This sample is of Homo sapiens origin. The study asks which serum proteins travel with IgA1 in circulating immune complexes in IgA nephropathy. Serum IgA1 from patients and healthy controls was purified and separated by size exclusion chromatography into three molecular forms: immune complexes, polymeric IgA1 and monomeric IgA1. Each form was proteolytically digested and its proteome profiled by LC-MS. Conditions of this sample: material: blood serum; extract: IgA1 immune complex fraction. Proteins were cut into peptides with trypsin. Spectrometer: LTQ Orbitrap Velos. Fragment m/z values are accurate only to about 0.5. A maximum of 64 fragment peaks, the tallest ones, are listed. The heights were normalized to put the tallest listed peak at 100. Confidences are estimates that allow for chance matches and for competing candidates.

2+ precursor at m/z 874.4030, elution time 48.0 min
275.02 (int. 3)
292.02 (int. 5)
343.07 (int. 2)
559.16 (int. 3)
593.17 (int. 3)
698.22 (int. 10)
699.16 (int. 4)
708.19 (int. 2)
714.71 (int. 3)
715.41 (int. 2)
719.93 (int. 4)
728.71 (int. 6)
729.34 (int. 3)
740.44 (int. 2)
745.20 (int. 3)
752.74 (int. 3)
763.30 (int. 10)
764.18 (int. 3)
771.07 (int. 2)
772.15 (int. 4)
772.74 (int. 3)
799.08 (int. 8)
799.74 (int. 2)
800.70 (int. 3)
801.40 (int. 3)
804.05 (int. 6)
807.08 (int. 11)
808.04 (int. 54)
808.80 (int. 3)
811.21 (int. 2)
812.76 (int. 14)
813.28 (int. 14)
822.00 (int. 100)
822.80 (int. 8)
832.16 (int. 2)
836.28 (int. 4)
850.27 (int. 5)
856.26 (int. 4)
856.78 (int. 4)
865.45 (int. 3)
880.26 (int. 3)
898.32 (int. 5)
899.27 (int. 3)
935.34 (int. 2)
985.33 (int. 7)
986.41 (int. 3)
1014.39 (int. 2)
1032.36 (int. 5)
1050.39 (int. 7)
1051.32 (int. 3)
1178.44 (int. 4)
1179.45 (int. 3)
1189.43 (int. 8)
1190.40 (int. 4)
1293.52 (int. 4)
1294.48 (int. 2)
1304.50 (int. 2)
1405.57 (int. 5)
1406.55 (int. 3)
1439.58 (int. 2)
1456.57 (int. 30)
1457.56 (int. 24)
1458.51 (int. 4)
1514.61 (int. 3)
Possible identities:
- GWVTDGFSSLKDYWS, 99%
Mods: none
Calculated monoisotopic mass: 1746.7890 Da
Matched intensity: 63%
Bonds covered: 12 of 14
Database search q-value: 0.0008
Source protein: Apolipoprotein C-III (APOC3, P02656)
Protein positions: 61-75
Species: Homo sapiens
Neutral mass: 1746.791 Da
Residues the ladder does not order: G1-W2, G6-F7
Peak identities:
822.00	b(14)++
1456.57	b(13)+
1457.56	b(13)+ isotope
812.76	b(14)-H2O++
698.22	y(5)+
763.30	b(7)+
1189.43	y(10)+
985.33	y(8)+
1050.39	b(10)+
292.02	y(2)+
850.27	b(8)+
1405.57	y(12)+
898.32	y(7)+
1032.36	b(10)-H2O+
1178.44	b(11)+
1190.40	y(10)+ isotope
699.16	y(5)+ isotope
1293.52	b(12)+
865.45	prec-H2O++
880.26	y(7)-H2O+
275.02	y(2)-NH3+
1051.32	b(10)+ isotope
745.20	b(7)-H2O+
986.41	y(8)+ isotope
1406.55	y(12)+ isotope
764.18	b(7)+ isotope
1179.45	b(11)+ isotope
899.27	y(7)+ isotope
752.74	y(13)++
559.16	b(5)+
343.07	b(3)+
811.21	y(6)+
1294.48	b(12)+ isotope
1304.50	y(11)+
832.16	b(8)-H2O+
1439.58	b(13)-NH3+